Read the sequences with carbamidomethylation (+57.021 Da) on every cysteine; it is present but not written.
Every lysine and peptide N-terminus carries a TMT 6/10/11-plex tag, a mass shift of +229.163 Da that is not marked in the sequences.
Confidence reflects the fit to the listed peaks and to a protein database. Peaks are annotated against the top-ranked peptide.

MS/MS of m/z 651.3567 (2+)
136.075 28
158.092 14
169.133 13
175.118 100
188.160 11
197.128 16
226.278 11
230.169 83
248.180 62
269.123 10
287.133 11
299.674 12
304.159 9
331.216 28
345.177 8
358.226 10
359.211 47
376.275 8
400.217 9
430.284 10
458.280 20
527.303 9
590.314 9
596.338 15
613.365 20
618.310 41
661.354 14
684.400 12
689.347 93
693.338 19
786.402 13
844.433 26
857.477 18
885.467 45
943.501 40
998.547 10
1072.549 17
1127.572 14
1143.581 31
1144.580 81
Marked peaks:
175.118 → y1 +R
304.159 → y2 +E
613.365 → y5 +PVI
684.400 → y6 +A
844.433 → y7 +C
943.501 → y8 +V
359.211 → b1 +E
458.280 → b2 +V
618.310 → b3 +C
689.347 → b4 +A
786.402 → b5 +P
885.467 → b6 +V
998.547 → b7 +I
158.092 → y1-NH3
287.133 → y2-NH3
400.217 → y3-NH3
596.338 → y5-NH3
331.216 → a1
430.284 → a2
590.314 → a3
661.354 → a4
857.477 → a6
169.133 → int PV-CO
197.128 → int PV
230.169 → tag ion
First choice: EVCAPVIER [confident, 99%]
Modified residues: only the fixed ones
Elemental formula: C53[13C]4H97N14[15N]O17S
Calculated mass: 1300.7012 Da
Mass error: -1.8 ppm
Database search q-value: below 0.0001

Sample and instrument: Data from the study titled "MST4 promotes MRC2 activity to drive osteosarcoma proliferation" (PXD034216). The sample derives from Homo sapiens. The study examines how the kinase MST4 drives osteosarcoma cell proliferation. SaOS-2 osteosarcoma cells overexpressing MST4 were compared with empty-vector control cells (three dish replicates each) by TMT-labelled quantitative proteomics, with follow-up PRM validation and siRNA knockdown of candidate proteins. Sample conditions: strain: SaOS-2; material: osteosarcoma cells; tmt mix: MST4 overexpression and empty vector control, three replicates each. Proteins were digested with trypsin. Mass spectrometer Orbitrap Fusion, fragmentation HCD.